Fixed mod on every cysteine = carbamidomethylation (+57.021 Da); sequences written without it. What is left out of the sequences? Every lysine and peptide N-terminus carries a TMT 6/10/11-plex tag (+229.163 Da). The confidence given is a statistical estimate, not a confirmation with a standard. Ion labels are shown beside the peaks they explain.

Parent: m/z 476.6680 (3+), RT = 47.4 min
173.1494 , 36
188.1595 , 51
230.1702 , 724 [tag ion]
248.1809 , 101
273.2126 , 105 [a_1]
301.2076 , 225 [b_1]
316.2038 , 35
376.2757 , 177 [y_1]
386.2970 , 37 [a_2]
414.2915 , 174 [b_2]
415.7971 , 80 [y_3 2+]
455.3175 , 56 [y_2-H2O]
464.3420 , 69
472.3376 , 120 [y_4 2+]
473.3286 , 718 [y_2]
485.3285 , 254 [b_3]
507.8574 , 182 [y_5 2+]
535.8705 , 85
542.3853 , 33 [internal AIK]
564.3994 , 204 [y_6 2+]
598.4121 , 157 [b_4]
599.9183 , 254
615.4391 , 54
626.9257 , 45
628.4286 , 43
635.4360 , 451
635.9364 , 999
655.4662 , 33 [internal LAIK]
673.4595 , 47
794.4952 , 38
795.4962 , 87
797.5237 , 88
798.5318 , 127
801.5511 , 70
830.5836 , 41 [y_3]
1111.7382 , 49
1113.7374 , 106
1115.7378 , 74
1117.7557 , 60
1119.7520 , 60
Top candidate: ALAIKPK (99%)
Mods: only the fixed ones
Bonds covered: 6 of 6
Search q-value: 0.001
Precursor neutral mass: 1426.982 Da
Residues the ladder does not order: none

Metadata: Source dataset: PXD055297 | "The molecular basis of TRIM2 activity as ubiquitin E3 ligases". Organisms in this study: Homo sapiens and Mus musculus. Lysis, reduction/alkylation, SP3 trypsin digestion, TMT isobaric labelling, pooling, offline high pH reversed-phase fractionation; nanoLC C18 with DDA on Orbitrap Fusion Lumos, positive mode. Experimental condition: method: TMT isobaric labelling, high pH reversed-phase fractionation, nanoLC-MS/MS DDA; fraction: fraction 7. The enzyme used for digestion was trypsin. Peptides were fragmented with HCD.